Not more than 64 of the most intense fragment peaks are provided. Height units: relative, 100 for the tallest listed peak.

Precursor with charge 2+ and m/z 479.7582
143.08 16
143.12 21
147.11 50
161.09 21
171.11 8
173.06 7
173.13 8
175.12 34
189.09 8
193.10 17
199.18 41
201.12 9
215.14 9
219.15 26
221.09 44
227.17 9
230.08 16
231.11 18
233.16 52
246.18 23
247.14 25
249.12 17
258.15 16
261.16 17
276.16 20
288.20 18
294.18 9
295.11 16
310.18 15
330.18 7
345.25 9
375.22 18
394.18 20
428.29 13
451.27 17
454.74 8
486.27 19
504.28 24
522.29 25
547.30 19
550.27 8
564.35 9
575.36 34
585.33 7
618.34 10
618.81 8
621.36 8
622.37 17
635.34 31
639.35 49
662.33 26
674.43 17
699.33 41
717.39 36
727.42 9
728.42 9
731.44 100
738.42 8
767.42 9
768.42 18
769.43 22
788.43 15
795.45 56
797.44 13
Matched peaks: y(1)+ = 147.11 | y(2)+ = 246.18 | y(3)+ = 345.25 | y(5)+ = 639.35 | y(6)+ = 738.42 | y(7)+ = 795.45 | b(2)+ = 221.09 | y(4)-CH4SO+ = 428.29 | y(5)-CH4SO+ = 575.36 | y(6)-CH4SO+ = 674.43 | y(7)-CH4SO+ = 731.44 | a(2)+ = 193.10
Likeliest peptide: YGVFM[Oxidation]VVK, probability 0.99
Modifications: oxidation on M5 | Chemical formula: C46H71N9O11S | Mass error: +2.6 ppm | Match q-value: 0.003 | Species: Bdellovibrio bacteriovorus | Stretches of unproven order: F4-M5

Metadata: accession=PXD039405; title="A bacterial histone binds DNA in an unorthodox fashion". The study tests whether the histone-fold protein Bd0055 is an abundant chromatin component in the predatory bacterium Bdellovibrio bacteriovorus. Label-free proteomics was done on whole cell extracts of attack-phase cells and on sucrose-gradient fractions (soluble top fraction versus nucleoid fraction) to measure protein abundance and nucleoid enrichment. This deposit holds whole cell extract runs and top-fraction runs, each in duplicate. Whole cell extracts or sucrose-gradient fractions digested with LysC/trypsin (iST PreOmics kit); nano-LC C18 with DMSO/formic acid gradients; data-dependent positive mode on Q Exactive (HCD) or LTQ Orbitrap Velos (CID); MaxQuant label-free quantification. Sample details: organism: Bdellovibrio bacteriovorus; material: cells; extract: whole cell extract; method: Q Exactive, HCD, 120 min gradient. Protein cleavage by trypsin. The fragmentation method was HCD.